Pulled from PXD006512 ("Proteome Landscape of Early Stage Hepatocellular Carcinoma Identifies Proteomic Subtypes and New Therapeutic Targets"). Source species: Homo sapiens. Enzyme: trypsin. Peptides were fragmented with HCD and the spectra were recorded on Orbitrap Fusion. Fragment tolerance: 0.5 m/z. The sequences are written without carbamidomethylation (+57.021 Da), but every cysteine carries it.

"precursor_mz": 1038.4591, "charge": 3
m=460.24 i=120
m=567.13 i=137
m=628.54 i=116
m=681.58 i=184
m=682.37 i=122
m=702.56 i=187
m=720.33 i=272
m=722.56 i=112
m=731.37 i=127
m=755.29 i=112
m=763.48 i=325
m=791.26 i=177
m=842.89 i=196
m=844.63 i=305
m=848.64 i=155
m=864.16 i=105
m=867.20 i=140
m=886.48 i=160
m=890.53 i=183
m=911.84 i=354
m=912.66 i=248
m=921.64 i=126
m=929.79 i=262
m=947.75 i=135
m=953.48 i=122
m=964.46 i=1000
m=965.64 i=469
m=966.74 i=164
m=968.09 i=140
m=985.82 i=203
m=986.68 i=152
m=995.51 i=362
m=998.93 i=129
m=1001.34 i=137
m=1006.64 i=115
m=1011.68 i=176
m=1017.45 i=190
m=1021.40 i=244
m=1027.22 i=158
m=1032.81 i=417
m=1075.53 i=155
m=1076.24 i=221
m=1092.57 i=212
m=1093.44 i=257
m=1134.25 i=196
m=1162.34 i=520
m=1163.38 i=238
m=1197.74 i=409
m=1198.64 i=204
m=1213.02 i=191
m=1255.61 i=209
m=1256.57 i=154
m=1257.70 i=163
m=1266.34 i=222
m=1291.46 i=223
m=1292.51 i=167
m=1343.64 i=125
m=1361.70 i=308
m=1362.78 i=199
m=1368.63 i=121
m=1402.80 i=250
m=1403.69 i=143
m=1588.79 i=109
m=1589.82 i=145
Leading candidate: CSMGFHAGWEQPHWFYKPGQDTQYR (prob. 99%)
Chemical formula: C142H189N39O38S2
Matched intensity: 50%
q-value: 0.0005
Order not shown by the fragments: C1-M3, G4-F5, G8-Q11, P12-H13, P18-D21, T22-R25
Assignments: 567.13 = y4, 628.54 = y10(2+), 720.33 = b6, 763.48 = b13(2+), 791.26 = b7, 844.63 = y20(3+), 911.84 = y14(2+), 929.79 = b15(2+), 964.46 = y8, 965.64 = y8+i, 1011.68 = b16(2+), 1032.81 = precursor-18(3+), 1075.53 = b17(2+) or y9-17, 1092.57 = y9, 1162.34 = y18(2+), 1197.74 = y19(2+), 1255.61 = y10, 1256.57 = y10+i, 1266.34 = y20(2+), 1291.46 = b11, 1292.51 = b11+i, 1368.63 = y22(2+), 1402.80 = y11, 1403.69 = y11+i, 1588.79 = y12